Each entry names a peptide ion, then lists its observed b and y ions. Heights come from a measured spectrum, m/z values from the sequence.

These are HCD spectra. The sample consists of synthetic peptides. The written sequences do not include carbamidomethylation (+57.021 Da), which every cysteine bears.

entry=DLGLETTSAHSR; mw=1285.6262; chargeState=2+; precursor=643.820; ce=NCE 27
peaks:
888.4170 <999> y(8),
529.7649 <749> y(10)^2,
759.3744 <739> y(7),
286.1397 <679> b(3),
1058.5225 <380> y(10),
658.3267 <330> y(6),
399.2238 <270> b(4),
557.2791 <220> y(5),
229.1183 <200> b(2),
586.3069 <190> y(11)^2,
501.2542 <170> y(9)^2,
528.2664 <120> b(5),
470.2470 <110> y(4),
262.1510 <100> y(2),
444.7121 <100> y(8)^2,
1001.5010 <100> y(9),
629.3141 <50> b(6),
1025.4899 <50> b(10),
380.1908 <40> y(7)^2,
175.1190 <30> y(1),
1112.5219 <20> b(11)
$$$$

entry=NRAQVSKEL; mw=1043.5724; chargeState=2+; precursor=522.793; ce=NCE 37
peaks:
656.3475 <999> b(6),
457.2462 <729> b(8)^2,
569.3154 <699> b(5),
784.4424 <649> b(7),
470.2470 <559> b(4),
132.1019 <160> y(1),
271.1513 <120> b(2),
342.1884 <110> b(3),
389.2395 <90> y(3),
235.6271 <60> b(4)^2,
328.6774 <60> b(6)^2,
476.2715 <40> y(4),
913.4850 <40> b(8),
261.1445 <30> y(2),
392.7249 <20> b(7)^2,
285.1613 <10> b(5)^2
$$$$

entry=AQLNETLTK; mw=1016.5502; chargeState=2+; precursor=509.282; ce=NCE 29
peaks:
818.4618 <999> y(7),
200.1030 <649> b(2),
705.3777 <370> y(6),
248.1605 <90> y(2),
462.2922 <90> y(4),
591.3348 <80> y(5),
361.2445 <60> y(3),
147.1128 <50> y(1),
313.1870 <50> b(3),
473.7638 <30> y(8)^2
$$$$

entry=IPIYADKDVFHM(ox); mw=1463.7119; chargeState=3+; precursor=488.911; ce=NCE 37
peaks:
166.0532 <999> y(1),
211.1441 <849> b(2),
303.1122 <589> y(2),
571.2527 <370> y(9)^2,
450.1806 <330> y(3),
978.4349 <240> y(8),
664.2759 <230> y(5),
549.2490 <160> y(4),
1141.4983 <160> y(9),
489.7211 <150> y(8)^2,
907.3978 <140> y(7),
676.3212 <120> y(11)^2,
792.3709 <120> y(6),
627.7948 <100> y(10)^2,
396.6891 <80> y(6)^2,
454.2025 <70> y(7)^2,
324.2282 <50> b(3)
$$$$

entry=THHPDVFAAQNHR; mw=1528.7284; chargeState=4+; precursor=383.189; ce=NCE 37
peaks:
376.1728 <999> b(3),
175.1190 <949> y(1),
239.1139 <879> b(2),
426.2208 <679> y(3),
294.6299 <619> b(5)^2,
625.3165 <569> y(5),
696.3536 <470> y(6),
554.2794 <450> y(4),
687.3209 <310> b(6),
588.2525 <280> b(5),
312.1779 <250> y(2),
313.1619 <220> y(5)^2,
344.1641 <180> b(6)^2,
843.4220 <160> y(7),
348.6805 <120> y(6)^2,
156.5926 <100> y(2)^2,
417.6983 <80> b(7)^2,
834.3893 <80> b(7),
422.2146 <50> y(7)^2,
188.5900 <30> b(3)^2,
277.6433 <30> y(4)^2,
453.2169 <30> b(8)^2,
905.4265 <30> b(8),
353.1773 <20> y(9)^3,
942.4904 <20> y(8),
1057.5173 <20> y(9),
213.6140 <10> y(3)^2
$$$$

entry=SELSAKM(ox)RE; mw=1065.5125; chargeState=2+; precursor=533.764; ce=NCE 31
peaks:
217.0819 <999> b(2),
425.7262 <699> y(7)^2,
737.3610 <699> y(6),
850.4451 <340> y(7),
369.1842 <280> y(6)^2,
650.3290 <200> y(5),
490.2475 <190> y(8)^2,
579.2919 <180> y(4),
330.1660 <150> b(3),
451.1969 <100> y(3),
460.2369 <100> b(8)^2,
148.0604 <70> y(1),
325.6682 <70> y(5)^2,
417.1980 <70> b(4)
$$$$

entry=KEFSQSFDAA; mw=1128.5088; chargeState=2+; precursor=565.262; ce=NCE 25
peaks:
969.4312 <999> b(8),
485.2193 <400> b(8)^2,
161.0921 <380> y(2),
707.3359 <260> b(6),
854.4043 <250> b(7),
620.3038 <230> b(5),
520.7378 <220> b(9)^2,
1040.4684 <220> b(9),
405.2133 <180> b(3),
276.1190 <120> y(3),
492.2453 <60> b(4),
510.2195 <50> y(5),
258.1448 <40> b(2),
423.1874 <30> y(4),
725.3101 <30> y(7),
354.1716 <20> b(6)^2,
427.7058 <20> b(7)^2,
638.2780 <20> y(6),
872.3785 <20> y(8)
$$$$

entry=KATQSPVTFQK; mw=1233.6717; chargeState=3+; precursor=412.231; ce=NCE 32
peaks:
523.2875 <999> y(4),
516.2776 <639> b(5),
422.2398 <360> y(3),
275.1714 <350> y(2),
719.4086 <320> y(6),
622.3559 <290> y(5),
147.1128 <240> y(1),
429.2456 <220> b(4),
360.2080 <180> y(6)^2,
200.1394 <110> b(2),
301.1870 <80> b(3),
258.6425 <50> b(5)^2,
215.1264 <40> b(4)^2,
613.3304 <40> b(6),
712.3988 <40> b(7),
262.1474 <20> y(4)^2,
307.1689 <20> b(6)^2,
518.2771 <20> y(9)^2,
806.4407 <20> y(7),
407.2269 <10> b(8)^2
$$$$

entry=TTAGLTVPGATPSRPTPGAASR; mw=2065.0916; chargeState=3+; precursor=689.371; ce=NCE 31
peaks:
711.8760 <999> y(15)^2,
811.9341 <380> y(17)^2,
761.4102 <180> y(16)^2,
932.5054 <160> y(20)^2,
896.9869 <140> y(19)^2,
203.1026 <50> b(2),
868.4761 <50> y(18)^2,
331.1612 <30> b(4),
663.3497 <30> y(14)^2,
444.2453 <20> b(5),
599.3204 <20> y(12)^2,
869.4727 <20> b(10),
545.2930 <10> b(6),
548.7965 <10> y(11)^2
$$$$

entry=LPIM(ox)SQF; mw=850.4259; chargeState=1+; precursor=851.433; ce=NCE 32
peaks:
211.1441 <999> b(2),
471.2636 <829> b(4),
324.2282 <559> b(3),
738.3491 <549> y(6),
558.2956 <330> b(5),
686.3542 <310> b(6),
528.2123 <300> y(4),
294.1448 <270> y(2),
381.1768 <140> y(3),
641.2963 <60> y(5)
$$$$

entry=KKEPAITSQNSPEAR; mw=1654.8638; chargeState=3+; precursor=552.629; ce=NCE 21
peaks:
673.3264 <999> y(6),
472.2514 <874> y(4),
549.3011 <874> b(10)^2,
592.8171 <874> b(11)^2,
559.2834 <749> y(5),
492.2797 <687> b(9)^2,
495.2360 <500> y(9)^2,
667.4138 <437> b(6),
705.8648 <375> b(13)^2,
384.7343 <312> b(7)^2,
428.2504 <312> b(8)^2,
444.7121 <312> y(8)^2,
246.1561 <250> y(2),
635.8229 <250> y(12)^2,
768.4614 <250> b(7),
801.3849 <250> y(7),
888.4170 <250> y(8),
334.2105 <187> b(6)^2,
401.1961 <187> y(7)^2,
236.6293 <125> y(4)^2,
337.1668 <125> y(6)^2,
386.2398 <125> b(3),
551.7780 <125> y(10)^2,
764.3917 <125> y(14)^2,
855.4935 <125> b(8),
989.4647 <125> y(9),
280.1454 <62> y(5)^2
$$$$

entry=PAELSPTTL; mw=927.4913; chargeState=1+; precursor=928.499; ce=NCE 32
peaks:
431.2500 <999> y(4),
498.2558 <729> b(5),
298.1397 <410> b(3),
411.2238 <260> b(4),
233.1496 <250> y(2),
169.0972 <130> b(2),
334.1973 <90> y(3),
595.3086 <50> b(6),
696.3563 <30> b(7),
797.4039 <30> b(8)
$$$$

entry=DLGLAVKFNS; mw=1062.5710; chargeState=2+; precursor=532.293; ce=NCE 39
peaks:
286.1397 <999> b(3),
229.1183 <879> b(2),
495.2562 <519> y(4),
665.3617 <260> y(6),
594.3246 <180> y(5),
367.1612 <90> y(3),
399.2238 <80> b(4),
835.4672 <80> y(8),
106.0499 <60> y(1),
220.0928 <60> y(2),
470.2609 <50> b(5),
778.4457 <20> y(7),
844.4927 <20> b(8),
569.3293 <10> b(6)
$$$$

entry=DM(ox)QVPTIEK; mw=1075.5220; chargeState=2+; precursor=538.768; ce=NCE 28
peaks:
587.3399 <999> y(5),
391.1282 <310> b(3),
814.4669 <300> y(7),
263.0696 <290> b(2),
686.4083 <280> y(6),
490.1966 <150> b(4),
276.1554 <90> y(2),
147.1128 <60> y(1),
389.2395 <50> y(3),
481.2548 <40> y(8)^2,
490.2871 <40> y(4),
294.1736 <30> y(5)^2
$$$$